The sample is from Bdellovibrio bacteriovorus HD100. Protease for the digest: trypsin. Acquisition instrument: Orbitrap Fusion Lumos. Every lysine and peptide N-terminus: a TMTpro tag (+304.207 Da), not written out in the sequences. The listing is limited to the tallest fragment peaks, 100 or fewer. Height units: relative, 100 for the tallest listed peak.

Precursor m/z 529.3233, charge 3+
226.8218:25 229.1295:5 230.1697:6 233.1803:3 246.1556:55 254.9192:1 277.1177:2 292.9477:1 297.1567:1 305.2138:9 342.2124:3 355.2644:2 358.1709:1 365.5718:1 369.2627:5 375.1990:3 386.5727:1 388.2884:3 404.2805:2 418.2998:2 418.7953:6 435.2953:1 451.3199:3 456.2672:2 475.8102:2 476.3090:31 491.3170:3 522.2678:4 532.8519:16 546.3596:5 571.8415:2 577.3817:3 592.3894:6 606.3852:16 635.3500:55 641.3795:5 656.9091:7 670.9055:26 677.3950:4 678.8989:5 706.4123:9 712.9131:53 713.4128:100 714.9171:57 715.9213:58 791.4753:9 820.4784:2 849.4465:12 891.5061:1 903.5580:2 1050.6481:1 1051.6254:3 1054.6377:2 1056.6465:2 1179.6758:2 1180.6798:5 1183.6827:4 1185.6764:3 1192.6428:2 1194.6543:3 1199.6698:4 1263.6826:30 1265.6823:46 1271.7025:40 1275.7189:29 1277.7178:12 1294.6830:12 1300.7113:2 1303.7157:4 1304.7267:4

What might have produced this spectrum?
KVDLFEAR
Match confidence: confident, 99%

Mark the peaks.
246.1556 is y2, 375.1990 is y3, 522.2678 is y4, 635.3500 is y5, 849.4465 is y7, 369.2627 is b1²⁺, 418.7953 is b2²⁺, 476.3090 is b3²⁺, 532.8519 is b4²⁺, 606.3852 is b5²⁺, 670.9055 is b6²⁺, 229.1295 is y2-NH3, 358.1709 is y3-NH3, 305.2138 is tag ion

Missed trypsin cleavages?
Yes; the enzyme missed 1, after K1.